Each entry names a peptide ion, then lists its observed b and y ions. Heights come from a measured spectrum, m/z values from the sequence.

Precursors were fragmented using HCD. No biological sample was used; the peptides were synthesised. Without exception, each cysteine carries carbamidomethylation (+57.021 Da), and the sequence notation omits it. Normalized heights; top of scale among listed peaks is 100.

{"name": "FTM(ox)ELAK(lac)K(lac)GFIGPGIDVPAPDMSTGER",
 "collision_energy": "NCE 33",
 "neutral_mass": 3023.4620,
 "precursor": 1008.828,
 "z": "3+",
 "ions": [[175.119,5,"y1"],[181.095,1,"y3(2+)"],[304.162,1,"y2"],[361.183,1,"y3"],[396.159,1,"b3"],[446.695,7,"y8(2+)"],[462.231,2,"y4"],[482.214,1,"y9(2+)"],[525.201,4,"b4"],[530.740,3,"y10(2+)"],[549.263,3,"y5"],[638.285,3,"b5"],[680.303,14,"y6"],[709.323,6,"b6"],[771.367,1,"y15(2+)"],[795.330,2,"y7"],[799.878,1,"y16(2+)"],[892.383,21,"y8"],[909.439,7,"b7"],[963.420,5,"y9"],[1060.473,100,"y10"],[1109.555,5,"b8"],[1159.541,13,"y11"],[1166.576,4,"b9"],[1274.568,15,"y12"],[1313.645,4,"b10"],[1426.729,2,"b11"],[1444.674,1,"y14"],[1541.726,6,"y15"],[1598.748,5,"y16"]]}

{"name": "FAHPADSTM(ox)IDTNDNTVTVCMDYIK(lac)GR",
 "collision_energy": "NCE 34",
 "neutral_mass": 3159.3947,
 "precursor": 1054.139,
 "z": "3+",
 "ions": [[175.119,33,"y1"],[232.140,56,"y2"],[356.172,84,"b3"],[414.188,7,"b8(2+)"],[432.257,49,"y3"],[524.262,7,"b5"],[545.341,25,"y4"],[639.289,14,"b6"],[708.404,100,"y5"],[726.321,10,"b7"],[823.431,47,"y6"],[827.368,17,"b8"],[954.471,55,"y7"],[974.404,33,"b9"],[974.423,33,"b18(2+)"],[1087.488,26,"b10"],[1202.515,27,"b11"],[1303.562,15,"b12"]]}

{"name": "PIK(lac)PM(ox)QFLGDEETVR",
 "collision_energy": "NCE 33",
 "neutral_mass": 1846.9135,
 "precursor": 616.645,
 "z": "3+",
 "ions": [[175.119,21,"y1"],[211.144,3,"b2"],[254.660,7,"b4(2+)"],[274.187,4,"y2"],[328.178,19,"b5(2+)"],[375.235,8,"y3"],[392.207,12,"b6(2+)"],[411.260,27,"b3"],[465.741,6,"b7(2+)"],[504.278,11,"y4"],[508.313,8,"b4"],[633.320,24,"y5"],[655.348,20,"b5"],[748.347,12,"y6"],[783.407,30,"b6"],[805.369,100,"y7"],[918.453,40,"y8"],[930.475,11,"b7"],[1065.521,8,"y9"],[1193.580,1,"y10"]]}

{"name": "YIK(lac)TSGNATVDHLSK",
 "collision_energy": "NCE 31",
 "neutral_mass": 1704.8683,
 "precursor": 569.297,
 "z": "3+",
 "ions": [[147.113,92,"y1"],[234.145,55,"y2"],[242.648,3,"y4(2+)"],[277.155,43,"b2"],[347.229,31,"y3"],[349.695,9,"y6(2+)"],[400.219,10,"y7(2+)"],[418.711,12,"b7(2+)"],[435.738,22,"y8(2+)"],[477.271,51,"b3"],[484.288,60,"y4"],[521.270,12,"y10(2+)"],[564.786,25,"y11(2+)"],[578.318,23,"b4"],[599.315,86,"y5"],[615.310,23,"y12(2+)"],[665.350,6,"b5"],[698.383,100,"y6"],[715.368,66,"y13(2+)"],[722.372,12,"b6"],[736.873,1,"b13(2+)"],[771.910,7,"y14(2+)"],[799.431,90,"y7"],[870.468,27,"y8"],[907.452,9,"b8"],[984.511,8,"y9"],[1008.500,4,"b9"],[1041.532,21,"y10"],[1128.564,37,"y11"],[1229.612,18,"y12"],[1429.728,1,"y13"]]}

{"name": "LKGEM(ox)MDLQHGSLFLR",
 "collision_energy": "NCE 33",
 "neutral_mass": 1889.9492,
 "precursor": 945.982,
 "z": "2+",
 "ions": [[175.119,46,"y1"],[242.186,11,"b2"],[288.203,15,"y2"],[435.271,20,"y3"],[692.409,72,"y6"],[728.850,11,"b13(2+)"],[825.392,22,"y14(2+)"],[829.468,100,"y7"],[889.440,11,"y15(2+)"],[957.526,48,"y8"],[1070.611,52,"y9"],[1185.637,52,"y10"],[1316.678,46,"y11"],[1649.777,11,"y14"]]}

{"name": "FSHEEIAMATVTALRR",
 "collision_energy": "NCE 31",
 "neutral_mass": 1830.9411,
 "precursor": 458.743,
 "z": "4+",
 "ions": [[175.119,35,"y1"],[222.656,1,"y3(2+)"],[258.174,1,"y4(2+)"],[272.840,1,"y7(3+)"],[296.519,1,"y8(3+)"],[308.698,6,"y5(2+)"],[315.630,6,"b5(2+)"],[358.232,16,"y6(2+)"],[372.167,11,"b3"],[372.172,11,"b6(2+)"],[408.756,35,"y7(2+)"],[444.275,100,"y8(2+)"],[473.210,2,"b8(2+)"],[501.209,7,"b4"],[509.795,82,"y9(2+)"],[515.341,1,"y4"],[545.313,39,"y10(2+)"],[553.284,1,"b15(3+)"],[559.253,1,"b10(2+)"],[562.298,3,"y15(3+)"],[601.856,2,"y11(2+)"],[616.389,9,"y5"],[630.252,35,"b5"],[666.377,2,"y12(2+)"],[715.457,4,"y6"],[730.898,4,"y13(2+)"],[743.336,21,"b6"],[799.428,1,"y14(2+)"],[814.373,17,"b7"],[816.505,3,"y7"],[829.422,1,"b15(2+)"],[887.542,1,"y8"]]}

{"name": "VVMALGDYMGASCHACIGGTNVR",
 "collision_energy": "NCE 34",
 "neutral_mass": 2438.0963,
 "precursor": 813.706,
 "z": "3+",
 "ions": [[175.119,38,"y1"],[199.144,100,"b2"],[274.187,5,"y2"],[330.185,48,"b3"],[388.230,7,"y3"],[401.222,28,"b4"],[489.278,6,"y4"],[514.306,5,"b5"],[542.769,15,"y10(2+)"],[546.299,13,"y5"],[603.321,69,"y6"],[622.785,10,"y11(2+)"],[666.301,16,"y12(2+)"],[701.819,10,"y13(2+)"],[716.405,32,"y7"],[730.330,44,"y14(2+)"],[795.850,33,"y15(2+)"],[876.436,64,"y8"],[877.382,26,"y16(2+)"],[934.895,12,"y17(2+)"],[947.473,69,"y9"],[963.406,58,"y18(2+)"],[1019.948,21,"y19(2+)"],[1055.467,11,"y20(2+)"],[1084.532,45,"y10"],[1120.987,11,"y21(2+)"],[1244.562,26,"y11"],[1331.594,40,"y12"],[1402.631,13,"y13"],[1459.653,47,"y14"],[1590.693,12,"y15"]]}